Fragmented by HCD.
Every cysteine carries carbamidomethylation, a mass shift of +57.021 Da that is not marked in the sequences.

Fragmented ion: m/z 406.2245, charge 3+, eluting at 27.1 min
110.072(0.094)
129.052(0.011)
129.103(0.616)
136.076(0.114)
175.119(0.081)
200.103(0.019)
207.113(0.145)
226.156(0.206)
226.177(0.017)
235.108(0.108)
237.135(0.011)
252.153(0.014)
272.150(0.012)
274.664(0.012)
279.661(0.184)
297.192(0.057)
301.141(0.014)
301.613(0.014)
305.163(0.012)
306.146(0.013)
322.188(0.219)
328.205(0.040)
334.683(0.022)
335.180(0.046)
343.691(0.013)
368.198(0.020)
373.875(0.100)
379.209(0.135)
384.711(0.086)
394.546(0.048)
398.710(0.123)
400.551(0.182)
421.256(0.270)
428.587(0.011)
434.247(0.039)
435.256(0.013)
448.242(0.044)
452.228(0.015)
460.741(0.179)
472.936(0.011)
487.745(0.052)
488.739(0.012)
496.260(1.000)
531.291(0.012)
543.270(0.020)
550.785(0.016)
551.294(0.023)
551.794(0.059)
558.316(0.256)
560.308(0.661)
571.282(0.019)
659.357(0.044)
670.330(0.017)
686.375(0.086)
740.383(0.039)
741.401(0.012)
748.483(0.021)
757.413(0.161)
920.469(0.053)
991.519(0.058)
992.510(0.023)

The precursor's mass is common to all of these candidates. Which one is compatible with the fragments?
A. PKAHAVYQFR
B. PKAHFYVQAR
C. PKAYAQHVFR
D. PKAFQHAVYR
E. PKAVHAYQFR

C; PKAYAQHVFR. The number of matched b and y ions is 11 for A, 9 for B, 20 for C, 8 for D and 10 for E.

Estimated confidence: confident
Peak labels: y1 at 175.119, y2 at 322.188, y3 at 421.256, y4 at 558.316, y4++ at 279.661, y5 at 686.375, y5++ at 343.691, y6 at 757.413, y6++ at 379.209, y7 at 920.469, y7++ at 460.741, y8 at 991.519, y8++ at 496.260, y9++ at 560.308, y9+++ at 373.875, b2 at 226.156, b3 at 297.192, b5 at 531.291, b6 at 659.357, b7++ at 398.710, b8++ at 448.242, y2-NH3 at 305.163, y5-NH3++ at 335.180, y6-NH3 at 740.383, y7-NH3++ at 452.228, y8-NH3++ at 487.745, y9-NH3++ at 551.794, precursor-NH3+++ at 400.551, int. AQ at 200.103, int. AY-CO at 207.113, int. AY at 235.108, int. HV at 237.135, int. AYA at 306.146, imm. H at 110.072, imm. Y at 136.076